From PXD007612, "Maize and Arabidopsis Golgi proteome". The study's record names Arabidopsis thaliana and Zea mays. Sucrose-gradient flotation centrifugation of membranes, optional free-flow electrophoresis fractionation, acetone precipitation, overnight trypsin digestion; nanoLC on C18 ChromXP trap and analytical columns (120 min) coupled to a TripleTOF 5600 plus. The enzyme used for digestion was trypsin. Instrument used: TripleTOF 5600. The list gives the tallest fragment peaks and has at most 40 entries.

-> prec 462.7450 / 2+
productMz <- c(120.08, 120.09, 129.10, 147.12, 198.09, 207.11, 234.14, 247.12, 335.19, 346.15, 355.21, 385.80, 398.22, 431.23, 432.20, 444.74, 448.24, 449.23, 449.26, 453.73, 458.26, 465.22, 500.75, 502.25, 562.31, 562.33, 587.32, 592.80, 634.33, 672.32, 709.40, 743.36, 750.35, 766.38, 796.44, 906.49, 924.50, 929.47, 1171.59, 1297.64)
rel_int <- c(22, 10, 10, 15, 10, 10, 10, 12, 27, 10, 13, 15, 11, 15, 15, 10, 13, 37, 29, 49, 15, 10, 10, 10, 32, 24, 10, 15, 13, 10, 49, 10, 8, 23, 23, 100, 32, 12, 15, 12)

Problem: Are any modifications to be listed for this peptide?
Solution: Negative.

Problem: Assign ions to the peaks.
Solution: 120.08 [immonium F], 129.10 [y1-H2O], 147.12 [y1], 198.09 [b2-H2O], 234.14 [y2], 335.19 [y3], 346.15 [b3-NH3], 355.21 [y6²⁺], 431.23 [y4-H2O], 432.20 [y4-NH3], 449.23 [y4], 453.73 [p-H2O²⁺], 458.26 [b4-H2O], 562.31 [y5], 709.40 [y6], 796.44 [y7]

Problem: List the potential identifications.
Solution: QSFLNTSK
Reliability: 99%
Alternative assignments: nothing close

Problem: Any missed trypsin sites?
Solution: Missed cleavages: none.

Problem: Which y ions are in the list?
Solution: y1, y2, y3, y4, y5, y6 and y7.

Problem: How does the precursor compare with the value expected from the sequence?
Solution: Calculated m/z 462.7429 implies an error of +4.5 ppm.